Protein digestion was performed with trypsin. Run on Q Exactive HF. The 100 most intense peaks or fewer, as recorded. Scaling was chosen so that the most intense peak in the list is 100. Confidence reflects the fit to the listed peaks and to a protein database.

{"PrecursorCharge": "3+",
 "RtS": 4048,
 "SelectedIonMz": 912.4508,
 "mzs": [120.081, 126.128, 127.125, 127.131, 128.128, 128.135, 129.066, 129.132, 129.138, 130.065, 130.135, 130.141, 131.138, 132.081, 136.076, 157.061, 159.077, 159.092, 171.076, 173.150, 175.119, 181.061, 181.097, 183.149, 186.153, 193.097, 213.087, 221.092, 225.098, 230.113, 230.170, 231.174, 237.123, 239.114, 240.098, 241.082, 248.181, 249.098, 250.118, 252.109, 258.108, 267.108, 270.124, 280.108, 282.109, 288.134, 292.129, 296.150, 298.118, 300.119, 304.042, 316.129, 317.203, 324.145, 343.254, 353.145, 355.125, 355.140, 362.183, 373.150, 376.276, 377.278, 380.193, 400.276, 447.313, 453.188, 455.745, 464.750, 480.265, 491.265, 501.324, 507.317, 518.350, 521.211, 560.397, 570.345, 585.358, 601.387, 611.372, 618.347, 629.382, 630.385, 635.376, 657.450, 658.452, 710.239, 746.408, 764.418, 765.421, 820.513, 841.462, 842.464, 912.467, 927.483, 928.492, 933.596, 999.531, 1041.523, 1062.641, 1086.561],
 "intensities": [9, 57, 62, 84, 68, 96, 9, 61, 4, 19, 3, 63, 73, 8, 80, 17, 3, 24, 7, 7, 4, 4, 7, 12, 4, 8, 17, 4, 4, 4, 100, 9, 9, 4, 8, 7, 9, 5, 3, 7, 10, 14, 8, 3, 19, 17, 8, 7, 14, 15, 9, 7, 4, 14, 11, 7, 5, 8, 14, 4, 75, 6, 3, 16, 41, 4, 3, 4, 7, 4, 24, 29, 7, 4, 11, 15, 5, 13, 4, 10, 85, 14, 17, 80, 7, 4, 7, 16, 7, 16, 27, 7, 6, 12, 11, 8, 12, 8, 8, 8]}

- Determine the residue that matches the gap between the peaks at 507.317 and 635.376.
  Taking the difference yields 128.059, in agreement with glutamine (Q), residue mass 128.059.

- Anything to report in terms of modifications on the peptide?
  Yes, it is modified: a TMT 6/10/11-plex tag on the N-terminus and a TMT 6/10/11-plex tag on K20.

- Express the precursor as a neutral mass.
  Neutral mass = 3 × (m/z − 1.00728) = 2734.331 Da.

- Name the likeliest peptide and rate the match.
  (tmt)-LGTQPDSASSTYQENYEQMK(tmt)
P(correct): 90%

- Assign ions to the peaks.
  376.276	y1
507.317	y2
635.376	y3
764.418	y4
927.483	y5
1041.523	y6
343.254	b1
400.276	b2
501.324	b3
629.382	b4
841.462	b6
999.531	b8
1086.561	b9
618.347	y3-NH3
746.408	y4-H2O
611.372	b4-H2O
601.387	a4
282.109	internal PDS-H2O
300.119	internal PDS
136.076	Imm-Y
230.170	cleaved tag
126.128	reporter ion
127.125	reporter ion
127.131	reporter ion
128.128	reporter ion
128.135	reporter ion
129.132	reporter ion
129.138	reporter ion
130.135	reporter ion
130.141	reporter ion
131.138	reporter ion
231.174	cleaved tag 13C
377.278	y1 13C
630.385	b4 13C
765.421	y4 13C
842.464	b6 13C
928.492	y5 13C

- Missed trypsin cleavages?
  No.

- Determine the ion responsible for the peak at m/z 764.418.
  The ion observed at m/z 764.418 is y4. It represents the last 4 residues (EQMK), charge 1+.

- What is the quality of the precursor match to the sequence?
  Calculated m/z 912.4460 implies an error of +5.3 ppm.